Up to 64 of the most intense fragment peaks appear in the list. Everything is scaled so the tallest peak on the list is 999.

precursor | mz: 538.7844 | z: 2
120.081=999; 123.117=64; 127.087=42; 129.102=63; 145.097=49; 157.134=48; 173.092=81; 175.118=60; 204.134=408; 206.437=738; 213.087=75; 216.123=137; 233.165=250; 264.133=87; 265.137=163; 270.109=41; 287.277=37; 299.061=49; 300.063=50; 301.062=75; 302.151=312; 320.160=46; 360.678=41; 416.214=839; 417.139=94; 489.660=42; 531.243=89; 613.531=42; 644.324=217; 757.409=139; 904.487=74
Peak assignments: immonium F at 120.081; y1-H2O at 129.102; a2 at 145.097; b2 at 173.092; y2 at 204.134; int DP at 213.087; int PDG at 270.109; b3-H2O at 302.151; b3 at 320.160; y4 at 416.214; y5 at 531.243; y6 at 644.324; y7 at 757.409
Best match: ATFIIDPDGK (prob. 99%)
Chemical formula: C49H77N11O16; Calculated mass: 1075.5550 Da; Protein match: Peroxiredoxin (PFDSM3638_03585, A0A5C0XQA1); Position in protein: 123-132; Precursor neutral mass: 1075.554 Da; Residues whose order the peaks leave open: A1-T2, P7-D8, G9-K10

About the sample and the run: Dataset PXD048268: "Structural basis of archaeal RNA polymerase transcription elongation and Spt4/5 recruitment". Origin (species): Pyrococcus furiosus. Sample conditions: strain: HisOnly; material: His-tag affinity eluate from cell lysate; genotype: plasmid expressing 6xHis-tag only; treatment: pulldown bait: His-tag only (control); time: 12 hours growth; medium: half-strength SME with yeast extract, peptone, pyruvate; setting: 95 °C, anaerobic. The digest was prepared with trypsin. MS used: Q Exactive HF.